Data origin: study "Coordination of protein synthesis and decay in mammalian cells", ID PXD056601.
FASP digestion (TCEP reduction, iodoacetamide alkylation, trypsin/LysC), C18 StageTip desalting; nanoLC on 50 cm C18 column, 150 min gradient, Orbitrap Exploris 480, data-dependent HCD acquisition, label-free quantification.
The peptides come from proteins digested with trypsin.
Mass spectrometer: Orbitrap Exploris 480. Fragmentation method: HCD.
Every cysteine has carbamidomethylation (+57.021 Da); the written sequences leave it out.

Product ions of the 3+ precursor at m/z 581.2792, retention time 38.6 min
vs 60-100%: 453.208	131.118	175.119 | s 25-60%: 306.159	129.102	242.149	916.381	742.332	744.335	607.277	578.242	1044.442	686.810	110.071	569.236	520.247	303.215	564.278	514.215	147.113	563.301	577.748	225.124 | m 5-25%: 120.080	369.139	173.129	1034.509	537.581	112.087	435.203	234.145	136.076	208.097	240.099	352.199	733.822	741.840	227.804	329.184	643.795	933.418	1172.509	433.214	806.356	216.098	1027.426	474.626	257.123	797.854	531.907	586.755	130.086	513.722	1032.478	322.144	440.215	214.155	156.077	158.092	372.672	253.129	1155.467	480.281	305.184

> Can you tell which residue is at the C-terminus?
R, that is, arginine.

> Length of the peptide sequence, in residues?
Its length is 16 residues.

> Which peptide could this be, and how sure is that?
* LQQSLQQGN[Deamidated]HSSGSNR, 98%

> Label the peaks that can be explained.
imm H = 110.071 | imm R-NH3 = 112.087 | y1-NH3 = 158.092 | y1 = 175.119 | a2 = 214.155 | int(QS) = 216.098 | b2-NH3 = 225.124 | b2 = 242.149 | int(QQ) = 257.123 | b3-H2O = 352.199 | y7²⁺ = 372.672 | y4 = 433.214 | b4-NH3 = 440.215 | y10-H2O²⁺ = 513.722 | y10-NH3²⁺ = 514.215 | y5 = 520.247 | y11-H2O²⁺ = 577.748 | y11-NH3²⁺ = 578.242 | y11²⁺ = 586.755 | y6 = 607.277 | y13²⁺ = 686.810 | y14-H2O²⁺ = 741.840 | y14-NH3²⁺ = 742.332 | y7 = 744.335 | y15-NH3²⁺ = 806.356 | y9 = 916.381 | y10-NH3 = 1027.426 | y10 = 1044.442 | y11-NH3 = 1155.467 | y11 = 1172.509

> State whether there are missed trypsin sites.
No missed cleavages.

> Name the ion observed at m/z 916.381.
Peak at m/z 916.381, assigned y9: the last 9 residues (GNHSSGSNR), charge 1+.

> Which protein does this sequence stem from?
Myb-binding protein 1A (Mybbp1a, Q7TPV4), residues 1116 to 1131.